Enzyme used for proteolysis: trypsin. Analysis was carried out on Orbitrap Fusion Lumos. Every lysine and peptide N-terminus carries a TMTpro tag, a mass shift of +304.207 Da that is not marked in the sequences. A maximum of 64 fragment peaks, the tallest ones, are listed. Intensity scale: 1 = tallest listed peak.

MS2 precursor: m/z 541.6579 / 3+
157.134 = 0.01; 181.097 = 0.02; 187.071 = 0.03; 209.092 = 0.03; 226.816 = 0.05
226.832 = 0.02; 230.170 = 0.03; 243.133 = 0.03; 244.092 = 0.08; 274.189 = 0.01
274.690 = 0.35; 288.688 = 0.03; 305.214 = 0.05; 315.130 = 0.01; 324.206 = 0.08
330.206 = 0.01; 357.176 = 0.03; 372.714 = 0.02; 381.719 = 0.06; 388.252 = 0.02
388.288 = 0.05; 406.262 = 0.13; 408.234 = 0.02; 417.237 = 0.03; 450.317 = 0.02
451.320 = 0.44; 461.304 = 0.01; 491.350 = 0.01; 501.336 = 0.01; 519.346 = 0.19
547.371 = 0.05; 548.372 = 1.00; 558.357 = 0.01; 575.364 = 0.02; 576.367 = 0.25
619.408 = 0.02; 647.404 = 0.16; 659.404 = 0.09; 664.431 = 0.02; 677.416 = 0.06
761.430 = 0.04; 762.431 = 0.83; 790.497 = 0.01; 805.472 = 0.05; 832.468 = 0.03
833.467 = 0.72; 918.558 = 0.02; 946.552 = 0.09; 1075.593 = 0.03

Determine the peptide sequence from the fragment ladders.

The precursor m/z of 541.6579 at charge 3+ translates to a neutral mass of 1621.952 Da.

We read the y series from the C-terminus, starting from water plus a proton (19.018):
y1 451.320: +432.302 = K(+304.21)
y2 548.372: +97.052 = P
y3 677.416: +129.044 = E
y4 790.497: +113.081 = L/I
From the last y ion up to MH+: 832.46 = residues not identified by this step

b series from the N-terminal end, starting value H+ (1.007):
b1 406.262: +405.255 = T with the terminal +304.21
b2 519.346: +113.084 = L/I
b3 576.367: +57.021 = G
b4 647.404: +71.037 = A
b5 762.431: +115.027 = D
b6 833.467: +71.036 = A
b7 946.552: +113.085 = L/I
b8 1075.593: +129.041 = E
Between the last b ion and the whole peptide (MH+ - H2O): 529.36 = a gap that may be K(+304.21) + P (this step gives no order)

TLGADALEPK is the matched peptide, and its calculated mass is 1621.954 Da. The ladders do not distinguish L from I.

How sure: 99%
Peak annotations:
m/z 187.071: AD internal
m/z 243.133: LE internal
m/z 244.092: GAD internal
m/z 274.690: y2 2+
m/z 305.214: cleaved tag
m/z 315.130: GADA internal
m/z 330.206: y3-H2O 2+
m/z 357.176: LGAD internal
m/z 406.262: b1
m/z 451.320: y1
m/z 491.350: a2
m/z 501.336: b2-H2O
m/z 519.346: b2
m/z 548.372: y2
m/z 558.357: b3-H2O
m/z 576.367: b3
m/z 619.408: a4
m/z 647.404: b4
m/z 659.404: y3-H2O
m/z 677.416: y3
m/z 762.431: b5
m/z 790.497: y4
m/z 805.472: a6
m/z 833.467: b6
m/z 918.558: a7
m/z 946.552: b7
m/z 1075.593: b8